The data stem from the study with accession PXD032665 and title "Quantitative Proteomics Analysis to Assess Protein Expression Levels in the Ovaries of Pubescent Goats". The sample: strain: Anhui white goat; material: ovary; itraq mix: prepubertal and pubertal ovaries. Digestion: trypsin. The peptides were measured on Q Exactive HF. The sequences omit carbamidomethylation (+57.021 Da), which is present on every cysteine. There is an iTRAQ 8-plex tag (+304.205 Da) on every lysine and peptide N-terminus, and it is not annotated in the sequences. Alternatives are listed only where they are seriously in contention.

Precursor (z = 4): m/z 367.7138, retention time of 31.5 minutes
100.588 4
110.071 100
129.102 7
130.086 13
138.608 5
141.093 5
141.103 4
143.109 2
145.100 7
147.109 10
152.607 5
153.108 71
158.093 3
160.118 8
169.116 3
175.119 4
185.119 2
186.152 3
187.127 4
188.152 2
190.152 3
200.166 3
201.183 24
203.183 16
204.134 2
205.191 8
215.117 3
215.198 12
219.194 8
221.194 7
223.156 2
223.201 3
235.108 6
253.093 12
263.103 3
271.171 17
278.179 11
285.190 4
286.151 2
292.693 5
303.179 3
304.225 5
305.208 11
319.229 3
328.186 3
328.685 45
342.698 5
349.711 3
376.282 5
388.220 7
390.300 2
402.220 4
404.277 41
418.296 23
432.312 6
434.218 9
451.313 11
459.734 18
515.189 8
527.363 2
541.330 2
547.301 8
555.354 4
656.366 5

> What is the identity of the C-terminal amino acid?
K, that is, lysine.

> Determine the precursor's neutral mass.
Neutral mass: 1466.826 Da; formula: (m/z − 1.00728) × 4.

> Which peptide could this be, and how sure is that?
VHDFDVK, probability 95%

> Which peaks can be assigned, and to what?
Imm-H (110.071), b2++ (271.171), whole tag (305.208), b3++ (328.685), a1 (376.282), b4++ (402.220), b1 (404.277), y1 (451.313), b5++ (459.734), b2 (541.330), b3 (656.366)

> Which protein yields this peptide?
RNA polymerase-associated protein RTF1 homolog (RTF1, A0A452EWD9), residues 665 to 671 (not unique: other genes encoding it, 1).